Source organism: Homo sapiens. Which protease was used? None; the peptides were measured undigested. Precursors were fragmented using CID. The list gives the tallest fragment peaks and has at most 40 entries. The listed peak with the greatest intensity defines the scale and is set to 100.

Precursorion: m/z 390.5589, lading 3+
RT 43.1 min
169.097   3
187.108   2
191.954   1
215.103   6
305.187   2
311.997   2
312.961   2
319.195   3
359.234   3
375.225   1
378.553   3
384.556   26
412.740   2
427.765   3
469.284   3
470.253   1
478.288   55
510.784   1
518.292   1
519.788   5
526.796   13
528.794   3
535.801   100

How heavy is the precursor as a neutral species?
The calculation (m/z − 1.00728) × 3 returns 1168.655 Da.

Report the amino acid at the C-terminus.
Leucine or isoleucine (L/I).

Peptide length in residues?
10 residues.

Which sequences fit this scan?
VDTHSKRTLL
Confidence: 0.99

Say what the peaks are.
y9^2 at 535.801 | y8^2 at 478.288 | precursor-H2O^3 at 384.556 | y9-H2O^2 at 526.796 | b2 at 215.103 | b9^2 at 519.788 | y8-H2O^2 at 469.284 | y8^3 at 319.195 | y7^2 at 427.765 | y6^2 at 359.234 | a2 at 187.108 | b9-H2O^2 at 510.784